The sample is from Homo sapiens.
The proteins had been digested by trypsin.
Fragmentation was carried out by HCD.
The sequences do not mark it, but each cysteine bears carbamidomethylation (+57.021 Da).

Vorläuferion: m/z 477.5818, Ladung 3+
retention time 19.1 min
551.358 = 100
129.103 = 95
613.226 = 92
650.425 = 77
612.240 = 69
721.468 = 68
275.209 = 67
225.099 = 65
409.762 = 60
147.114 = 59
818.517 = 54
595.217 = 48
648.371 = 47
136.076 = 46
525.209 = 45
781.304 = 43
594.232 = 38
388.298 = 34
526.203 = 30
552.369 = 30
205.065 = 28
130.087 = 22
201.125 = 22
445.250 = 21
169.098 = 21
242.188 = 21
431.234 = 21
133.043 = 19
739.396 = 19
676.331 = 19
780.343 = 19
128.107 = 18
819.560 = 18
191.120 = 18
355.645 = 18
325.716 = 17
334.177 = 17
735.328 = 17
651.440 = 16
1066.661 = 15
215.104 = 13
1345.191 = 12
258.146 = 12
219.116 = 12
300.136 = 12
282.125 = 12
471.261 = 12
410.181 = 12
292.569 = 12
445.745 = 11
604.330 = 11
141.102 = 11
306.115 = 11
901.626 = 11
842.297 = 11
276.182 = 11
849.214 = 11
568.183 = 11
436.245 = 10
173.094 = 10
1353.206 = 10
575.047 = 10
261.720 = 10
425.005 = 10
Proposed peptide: SHGQDSPAVYLKK with an M+1 precursor
Conf.: fairly confident
Mods: none
Elemental formula: C63H100N18O20
Protein: Thyroglobulin (TG, P01266)
Position in protein: 1668-1680
Neutral mass: 1429.724 Da (M+1 peak)
Order not shown by the fragments: S1-H2, G3-Q4
Identified fragments: 129.103: y1-H2O, 130.087: y1-NH3, 136.076: immonium Y, 141.102: internal-PA-CO, 147.114: y1, 169.098: internal-PA, 225.099: b2, 242.188: internal-LK, 275.209: y2, 276.182: y4^2, 325.716: y5^2, 334.177: internal-AVY, 388.298: y3, 409.762: y7^2, 410.181: b4, 431.234: internal-PAVY, 525.209: b5, 551.358: y4, 594.232: b6-H2O, 595.217: b6-NH3, 612.240: b6, 650.425: y5, 721.468: y6, 818.517: y7